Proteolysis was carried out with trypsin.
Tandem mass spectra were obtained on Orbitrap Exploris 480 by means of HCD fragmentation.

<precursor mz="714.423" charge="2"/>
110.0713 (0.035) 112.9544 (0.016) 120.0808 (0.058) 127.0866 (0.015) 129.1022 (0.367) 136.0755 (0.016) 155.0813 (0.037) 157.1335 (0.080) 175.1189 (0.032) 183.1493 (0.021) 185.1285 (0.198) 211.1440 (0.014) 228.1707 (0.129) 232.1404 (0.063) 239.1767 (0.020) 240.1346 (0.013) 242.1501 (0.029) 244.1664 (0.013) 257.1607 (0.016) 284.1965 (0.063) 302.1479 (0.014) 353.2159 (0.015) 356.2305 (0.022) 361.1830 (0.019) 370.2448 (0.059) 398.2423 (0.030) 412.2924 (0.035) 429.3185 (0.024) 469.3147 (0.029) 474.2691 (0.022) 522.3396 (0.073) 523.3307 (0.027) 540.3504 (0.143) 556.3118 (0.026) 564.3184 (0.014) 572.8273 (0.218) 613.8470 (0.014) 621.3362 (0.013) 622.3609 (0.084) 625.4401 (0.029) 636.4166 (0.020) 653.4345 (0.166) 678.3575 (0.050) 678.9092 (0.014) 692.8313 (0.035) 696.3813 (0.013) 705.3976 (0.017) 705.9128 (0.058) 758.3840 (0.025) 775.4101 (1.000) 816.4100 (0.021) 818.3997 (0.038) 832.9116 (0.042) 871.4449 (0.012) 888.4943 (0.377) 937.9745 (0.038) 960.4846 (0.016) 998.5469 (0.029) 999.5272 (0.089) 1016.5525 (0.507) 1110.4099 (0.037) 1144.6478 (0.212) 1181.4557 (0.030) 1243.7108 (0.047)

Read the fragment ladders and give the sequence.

Precursor m/z 714.423, charge 2+, neutral mass 1426.831 Da.

y series read C-terminus first; origin at water plus a proton (19.018):
y1 175.1189: +156.1011 = R
y2 232.1404: +57.0215 = G
y3 361.1830: +129.0426 = E
y4 474.2691: +113.0861 = L/I
y5 621.3362: +147.0671 = F
y6 678.3575: +57.0213 = G
y7 775.4101: +97.0526 = P
y8 888.4943: +113.0842 = L/I
y9 1016.5525: +128.0582 = Q
y10 1144.6478: +128.0953 = K
y11 1243.7108: +99.0630 = V
Taking the last y ion from MH+ leaves 184.13 = a gap that could be A + L/I

Stepping through the b ions from the N-terminus, beginning from a proton (1.007):
b2 185.1285: +184.1212 = a gap that could be A + L/I
b3 284.1965: +99.0680 = V
b4 412.2924: +128.0959 = K
b5 540.3504: +128.0580 = Q
b6 653.4345: +113.0841 = L/I

Partial sequence: {184.1212}VKQLPGFLEGR. Read L as L or I.

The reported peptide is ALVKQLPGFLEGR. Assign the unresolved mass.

- AL: calculated 184.121, observed 184.1212
Its calculated mass is 1426.830 Da, and the precursor gives 1426.831.

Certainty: 0.99
Annotated peaks: 775.41 [y7], 1016.55 [y9], 888.49 [y8], 572.83 [y10^2], 1144.65 [y10], 185.13 [b2], 653.43 [b6], 540.35 [b5], 228.17 [internal-VK], 999.53 [y9-NH3], 622.36 [y11^2], 157.13 [a2], 522.34 [b5-H2O], 284.20 [b3], 232.14 [y2], 370.24 [internal-KQL], 120.08 [Imm-F], 705.91 [p-NH3^2], 678.36 [y6], 1243.71 [y11], 155.08 [internal-PG], 412.29 [b4], 175.12 [y1], 998.55 [y9-H2O], 242.15 [internal-QL], 469.31 [internal-LVKQ], 625.44 [a6], 758.38 [y7-NH3], 356.23 [internal-VKQ], 474.27 [y4], 183.15 [internal-LP-CO], 361.18 [y3], 257.16 [internal-KQ], 127.09 [internal-PG-CO], 564.32 [y10-NH3^2], 302.15 [internal-PGF], 211.14 [internal-LP], 613.85 [y11-NH3^2], 678.91 [y12^2], 621.34 [y5]